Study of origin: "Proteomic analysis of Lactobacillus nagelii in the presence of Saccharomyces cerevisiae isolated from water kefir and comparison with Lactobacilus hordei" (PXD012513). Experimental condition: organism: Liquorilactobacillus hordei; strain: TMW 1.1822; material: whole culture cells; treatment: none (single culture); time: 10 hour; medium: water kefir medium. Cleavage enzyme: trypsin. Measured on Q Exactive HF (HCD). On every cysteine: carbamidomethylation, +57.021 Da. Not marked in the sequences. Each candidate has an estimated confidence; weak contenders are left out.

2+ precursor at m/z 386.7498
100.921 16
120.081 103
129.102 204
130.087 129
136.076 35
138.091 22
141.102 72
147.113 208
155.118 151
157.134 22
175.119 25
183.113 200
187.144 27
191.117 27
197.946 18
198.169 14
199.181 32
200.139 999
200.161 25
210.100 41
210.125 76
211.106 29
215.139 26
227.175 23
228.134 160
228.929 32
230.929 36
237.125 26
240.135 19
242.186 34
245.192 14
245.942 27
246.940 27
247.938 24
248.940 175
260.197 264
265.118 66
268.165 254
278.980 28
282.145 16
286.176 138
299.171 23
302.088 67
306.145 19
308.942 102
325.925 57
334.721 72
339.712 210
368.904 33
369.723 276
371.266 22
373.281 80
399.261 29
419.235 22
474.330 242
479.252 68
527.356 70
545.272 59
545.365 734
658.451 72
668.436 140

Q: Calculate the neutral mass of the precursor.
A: It comes to 771.485 Da, via (m/z − 1.00728) × 2.

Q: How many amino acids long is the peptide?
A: 7 residues long.

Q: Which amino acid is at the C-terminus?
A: Lysine, symbol K.

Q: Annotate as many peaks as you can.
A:
147.11 y1
260.20 y2
373.28 y3
474.33 y4
545.37 y5
658.45 y6
228.13 b2
299.17 b3
129.10 y1-H2O
130.09 y1-NH3
242.19 y2-H2O
527.36 y5-H2O
210.13 b2-H2O
211.11 b2-NH3
282.15 b3-NH3
200.14 a2
187.14 int TL-CO
199.18 int LL-CO
215.14 int TL
227.18 int LL
268.17 int LAT-H2O
286.18 int LAT
399.26 int LATL

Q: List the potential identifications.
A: NLATLLK (prob. 0.99)

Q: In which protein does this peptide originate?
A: Ribose-phosphate pyrophosphokinase (prs, A0A3Q8CLD5, Liquorilactobacillus nagelii), residues 185 to 191 (not unique: other genes encoding it, 1).

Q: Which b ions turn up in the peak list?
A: b2 and b3.